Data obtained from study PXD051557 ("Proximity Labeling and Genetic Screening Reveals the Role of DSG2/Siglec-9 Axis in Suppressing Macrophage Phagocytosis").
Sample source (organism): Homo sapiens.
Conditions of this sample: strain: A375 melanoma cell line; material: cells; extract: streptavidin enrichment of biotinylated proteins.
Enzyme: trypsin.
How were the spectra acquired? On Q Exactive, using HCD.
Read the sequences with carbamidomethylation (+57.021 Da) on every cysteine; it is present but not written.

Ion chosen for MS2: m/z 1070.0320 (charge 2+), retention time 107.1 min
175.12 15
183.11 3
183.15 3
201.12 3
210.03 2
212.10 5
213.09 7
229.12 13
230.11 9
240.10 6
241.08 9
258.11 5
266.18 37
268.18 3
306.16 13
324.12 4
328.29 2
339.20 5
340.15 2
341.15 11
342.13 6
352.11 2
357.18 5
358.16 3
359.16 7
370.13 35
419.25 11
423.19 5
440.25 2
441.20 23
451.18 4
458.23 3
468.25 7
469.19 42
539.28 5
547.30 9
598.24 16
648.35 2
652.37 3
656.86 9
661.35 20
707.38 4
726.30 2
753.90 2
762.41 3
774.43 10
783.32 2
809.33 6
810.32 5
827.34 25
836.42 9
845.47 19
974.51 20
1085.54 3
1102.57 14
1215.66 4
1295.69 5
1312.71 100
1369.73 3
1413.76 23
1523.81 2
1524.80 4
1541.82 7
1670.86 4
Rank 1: (pyro)-QEEVEQTPLQEALNQLMR, probability 0.90
Molecular formula: C90H147N25O33S
Theoretical neutral mass: 2138.0314 Da
Precursor error: +8.4 ppm
Matched intensity: 88%
Cleavages seen: 16 of 17
From protein: Bromodomain-containing protein 7 (BRD7, Q9NPI1)
Taxon: Homo sapiens
Order taken from the database: Q1-E2
Interpreted peaks: 175.12 y1, 201.12 int. EV-CO, 212.10 int. QT-H2O, 213.09 a2, 229.12 int. EV, 230.11 int. QT, 240.10 int. EQ-H2O, 241.08 b2, 258.11 int. EQ, 306.16 y2, 339.20 int. PLQ, 340.15 int. EEV-H2O, 341.15 int. EQT-H2O, 342.13 a3, 352.11 b3-H2O, 357.18 int. VEQ, 358.16 int. EEV, 359.16 int. EQT, 370.13 b3, 419.25 y3, 440.25 int. QTPL, 441.20 a4, 451.18 b4-H2O, 458.23 int. VEQT, 468.25 int. PLQE, 469.19 b4, 539.28 int. PLQEA, 547.30 y4, 598.24 b5, 648.35 y11-NH3²⁺, 652.37 int. PLQEAL, 656.86 y11²⁺, 661.35 y5, 707.38 y12²⁺, 726.30 b6, 762.41 y13-H2O²⁺, 774.43 y6, 809.33 b7-H2O, 810.32 b7-NH3, 827.34 b7, 845.47 y7, 974.51 y8, 1085.54 y9-NH3, 1102.57 y9, 1215.66 y10, 1295.69 y11-NH3, 1312.71 y11, 1413.76 y12, 1523.81 y13-H2O, 1524.80 y13-NH3, 1541.82 y13, 1670.86 y14